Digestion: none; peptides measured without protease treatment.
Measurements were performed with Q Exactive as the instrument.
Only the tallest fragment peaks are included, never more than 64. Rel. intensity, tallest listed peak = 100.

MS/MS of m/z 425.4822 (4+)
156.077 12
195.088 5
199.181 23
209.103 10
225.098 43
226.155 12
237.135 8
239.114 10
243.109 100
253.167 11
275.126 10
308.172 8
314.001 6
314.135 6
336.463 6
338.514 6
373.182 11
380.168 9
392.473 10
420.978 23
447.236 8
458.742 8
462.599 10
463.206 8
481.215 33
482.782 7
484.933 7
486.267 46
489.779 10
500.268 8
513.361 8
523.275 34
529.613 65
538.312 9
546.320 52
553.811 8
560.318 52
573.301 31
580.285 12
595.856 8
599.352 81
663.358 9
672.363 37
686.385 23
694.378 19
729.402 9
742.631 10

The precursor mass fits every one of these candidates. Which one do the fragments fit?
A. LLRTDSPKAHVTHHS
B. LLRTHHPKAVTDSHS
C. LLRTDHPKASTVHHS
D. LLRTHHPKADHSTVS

A, i.e. LLRTDSPKAHVTHHS. b and y ion matches: 9 for A, 2 for B, 6 for C and 0 for D.

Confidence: 99%
Labelled peaks: 199.181 [a_2+] | 209.103 [int. AH] | 225.098 [y_2-H2O+] | 226.155 [int. PK] | 237.135 [int. HV] | 239.114 [int. TH] | 243.109 [y_2+] | 275.126 [int. HH] | 308.172 [int. AHV] | 338.514 [y_9+++] | 373.182 [int. RTD] | 380.168 [y_3+] | 420.978 [precursor-H2O++++] | 458.742 [y_8++] | 463.206 [y_4-H2O+] | 481.215 [y_4+] | 482.782 [b_9-H2O++] | 486.267 [int. LRTD] | 560.318 [b_10++] | 580.285 [y_5+] | 599.352 [b_5+] | 686.385 [b_6+]